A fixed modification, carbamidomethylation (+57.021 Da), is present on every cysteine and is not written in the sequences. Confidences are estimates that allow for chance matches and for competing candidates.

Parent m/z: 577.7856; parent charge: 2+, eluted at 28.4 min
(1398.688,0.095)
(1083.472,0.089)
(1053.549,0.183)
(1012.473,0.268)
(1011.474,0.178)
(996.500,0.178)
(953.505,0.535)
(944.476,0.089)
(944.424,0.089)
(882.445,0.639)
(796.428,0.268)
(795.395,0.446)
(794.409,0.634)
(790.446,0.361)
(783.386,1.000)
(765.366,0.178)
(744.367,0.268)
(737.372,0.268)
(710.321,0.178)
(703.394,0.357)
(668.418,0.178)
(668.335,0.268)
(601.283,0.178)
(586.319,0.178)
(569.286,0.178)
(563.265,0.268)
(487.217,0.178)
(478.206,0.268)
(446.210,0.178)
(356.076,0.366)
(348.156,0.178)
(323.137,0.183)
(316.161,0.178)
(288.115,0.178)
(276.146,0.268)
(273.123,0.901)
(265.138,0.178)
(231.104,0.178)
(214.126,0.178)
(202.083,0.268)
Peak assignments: 783.386 -> y7, 273.123 -> b3, 882.445 -> y8, 487.217 -> b5, 765.366 -> y7-H2O, 996.500 -> y9
Hits: {"TGNVDTAVSYK": "strong, 90%"}
PTMs: none | Theoretical neutral mass: 1153.5615 Da | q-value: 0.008 | Species: Oncorhynchus mykiss | Neutral mass: 1153.557 Da

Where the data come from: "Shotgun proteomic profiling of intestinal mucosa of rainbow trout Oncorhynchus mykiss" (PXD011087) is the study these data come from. The sample comes from Oncorhynchus mykiss. Conditions of this sample: material: posterior intestinal mucosa; treatment: Yersinia ruckeri biotype 1 (CSF007-82) bath exposure; time: 3 days post exposure; extract: FASP tryptic digest. The peptides result from digestion with trypsin. Acquisition was done on TripleTOF 5600.